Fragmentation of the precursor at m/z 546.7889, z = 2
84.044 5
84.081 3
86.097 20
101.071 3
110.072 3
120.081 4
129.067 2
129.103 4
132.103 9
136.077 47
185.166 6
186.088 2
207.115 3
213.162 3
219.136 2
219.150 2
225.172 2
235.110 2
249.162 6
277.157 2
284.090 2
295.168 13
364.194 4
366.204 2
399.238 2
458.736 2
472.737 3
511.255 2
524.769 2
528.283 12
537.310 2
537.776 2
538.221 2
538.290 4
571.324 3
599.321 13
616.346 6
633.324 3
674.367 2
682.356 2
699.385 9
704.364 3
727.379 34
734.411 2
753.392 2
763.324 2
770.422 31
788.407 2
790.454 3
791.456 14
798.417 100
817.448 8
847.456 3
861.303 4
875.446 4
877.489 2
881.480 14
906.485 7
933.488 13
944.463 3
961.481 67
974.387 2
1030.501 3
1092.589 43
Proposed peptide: RLEEAQAYL, confident, 99%
Calculated mass: 1091.5611 Da; Share of listed intensity explained: 69%; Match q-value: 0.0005; Precursor neutral mass: 1091.563 Da
Peak labels:
84.044 5 imm. E-18
84.081 3 ?
86.097 20 imm. L/I
101.071 3 imm. Q
110.072 3 ?
120.081 4 ?
129.067 2 ?
129.103 4 ?
132.103 9 y1
136.077 47 imm. Y
185.166 6 ?
186.088 2 ?
207.115 3 int(AY-28)
213.162 3 ?
219.136 2 ?
219.150 2 ?
225.172 2 ?
235.110 2 int(AY)
249.162 6 ?
277.157 2 y2-18
284.090 2 ?
295.168 13 y2
364.194 4 b6^2+
366.204 2 y3
399.238 2 b3
458.736 2 ?
472.737 3 b8-17^2+
511.255 2 b4-17
524.769 2 ?
528.283 12 b4
537.310 2 ?
537.776 2 ?
538.221 2 ?
538.290 4 ?
571.324 3 a5
599.321 13 b5
616.346 6 ?
633.324 3 ?
674.367 2 ?
682.356 2 ?
699.385 9 a6
704.364 3 ?
727.379 34 b6
734.411 2 ?
753.392 2 ?
763.324 2 ?
770.422 31 a7
788.407 2 ?
790.454 3 ?
791.456 14 ?
798.417 100 b7
817.448 8 ?
847.456 3 ?
861.303 4 ?
875.446 4 ?
877.489 2 ?
881.480 14 ?
906.485 7 ?
933.488 13 a8
944.463 3 b8-17
961.481 67 b8
974.387 2 ?
1030.501 3 ?
1092.589 43 ?

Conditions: Sampled organism(s): Homo sapiens. Conditions of this sample: run type: fraction series; strain: SK-N-MC expressing HLA-A*02:01; material: cells; health: Ewing sarcoma; treatment: untreated; extract: HLA class I peptides (bb7.2 immunoprecipitation); fraction: 9. No digest: the peptides were measured without adding a protease. Measurements were performed with Orbitrap Fusion as the instrument.